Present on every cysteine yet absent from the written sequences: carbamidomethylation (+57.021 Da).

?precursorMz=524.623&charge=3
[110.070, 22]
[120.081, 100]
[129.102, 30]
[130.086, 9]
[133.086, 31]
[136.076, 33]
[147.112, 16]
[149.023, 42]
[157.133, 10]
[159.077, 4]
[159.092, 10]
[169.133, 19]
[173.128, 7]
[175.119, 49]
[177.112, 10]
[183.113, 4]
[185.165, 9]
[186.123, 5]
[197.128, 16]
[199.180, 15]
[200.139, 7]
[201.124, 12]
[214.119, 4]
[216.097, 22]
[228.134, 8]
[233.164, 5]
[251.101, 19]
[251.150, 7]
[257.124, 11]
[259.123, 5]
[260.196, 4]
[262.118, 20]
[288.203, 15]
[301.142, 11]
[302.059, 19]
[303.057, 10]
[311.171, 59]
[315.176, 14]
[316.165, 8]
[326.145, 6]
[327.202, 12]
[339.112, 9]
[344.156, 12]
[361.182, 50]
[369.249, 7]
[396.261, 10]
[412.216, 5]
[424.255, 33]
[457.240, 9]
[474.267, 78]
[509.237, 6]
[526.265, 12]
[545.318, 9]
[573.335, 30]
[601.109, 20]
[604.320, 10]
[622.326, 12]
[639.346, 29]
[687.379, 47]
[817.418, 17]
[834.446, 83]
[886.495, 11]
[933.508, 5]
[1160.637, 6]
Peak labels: y1 +R 175.119; y3 +GE 361.182; y4 +I 474.267; y5 +V 573.335; y6 +N 687.379; y7 +F 834.446; y8 +V 933.508; y10 +NL 1160.637; b2 +TN 216.097; b4 +PV 412.216; b5 +N 526.265; b6 +L 639.346; y3-NH3 344.156; y4-NH3 457.240; y7-NH3 817.418; b5-NH3 509.237; int(PV-CO) 169.133; int(VN-CO) 186.123; int(PV) 197.128; int(NL-CO) 200.139; int(VN) 214.119; int(NL) 228.134; int(FN) 262.118; int(NPV) 311.171; int(VNL) 327.202; int(PVNL) 424.255; imm(F) 120.081
Top candidate: TNPVNLVFNVIGER, near certain
Chemical formula: C70H114N20O21
Theoretical neutral mass: 1570.8467 Da
Matched intensity: 60%
Bond coverage: 10 of 13
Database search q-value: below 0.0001
Protein match: Ig domain-containing protein (C4Q5U5)
Location: 49-62
Order not fixed by the main ion series: T1-N2, P3-V4, G12-E13

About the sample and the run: Sample organism: Schistosoma mansoni. The proteins had been digested by trypsin.